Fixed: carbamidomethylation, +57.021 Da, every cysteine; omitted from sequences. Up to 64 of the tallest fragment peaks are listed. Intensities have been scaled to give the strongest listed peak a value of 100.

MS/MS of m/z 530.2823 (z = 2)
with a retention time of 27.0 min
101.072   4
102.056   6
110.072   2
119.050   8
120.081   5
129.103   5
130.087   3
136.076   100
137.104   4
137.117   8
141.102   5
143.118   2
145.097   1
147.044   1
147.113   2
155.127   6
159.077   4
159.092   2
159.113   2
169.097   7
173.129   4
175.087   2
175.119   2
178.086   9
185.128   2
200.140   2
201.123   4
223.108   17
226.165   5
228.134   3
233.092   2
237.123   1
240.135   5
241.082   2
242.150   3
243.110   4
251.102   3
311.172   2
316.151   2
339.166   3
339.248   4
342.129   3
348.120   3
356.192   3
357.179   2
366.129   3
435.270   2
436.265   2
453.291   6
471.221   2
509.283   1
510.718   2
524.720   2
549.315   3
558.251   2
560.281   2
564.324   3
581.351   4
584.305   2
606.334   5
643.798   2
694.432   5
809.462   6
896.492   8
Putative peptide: YSDLQNLAK[+8.0142]
Certainty: 0.99
Other possibilities: none close
Mods: a heavy SILAC label on K9
Molecular formula: C40[13C]6H74N10[15N]2O16
Monoisotopic mass: 1058.5488 Da
Share of listed intensity explained: 64%
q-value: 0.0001
Source protein: Nucleolar and spindle-associated protein 1 (NUSAP1, Q9BXS6)
Protein positions: 14-22
Neutral mass: 1058.550 Da
Stretches of unproven order: none
Ions assigned:
* 155.127 = y1
* 226.165 = y2
* 339.248 = y3
* 453.291 = y4
* 581.351 = y5
* 694.432 = y6
* 809.462 = y7
* 896.492 = y8
* 251.102 = b2
* 366.129 = b3
* 137.117 = y1-H2O
* 436.265 = y4-NH3
* 564.324 = y5-NH3
* 233.092 = b2-H2O
* 348.120 = b3-H2O
* 223.108 = a2
* 185.128 = internal-LA
* 200.140 = internal-NL-CO
* 228.134 = internal-NL
* 242.150 = internal-LQ
* 243.110 = internal-QN
* 316.151 = internal-SDL
* 356.192 = internal-LQN
* 357.179 = internal-DLQ
* 471.221 = internal-DLQN
* 101.072 = immonium Q
* 136.076 = immonium Y

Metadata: The biological source of the sample is Homo sapiens. Experimental condition: strain: HEK293T; material: nuclear extract pull-down; extract: mononucleosome pull-down, in-gel digest; bait: H2AK119ub1 mononucleosome and unmodified H2A mononucleosome mixed. The digesting enzyme was trypsin. The spectra come from Q Exactive, and fragmentation was by HCD.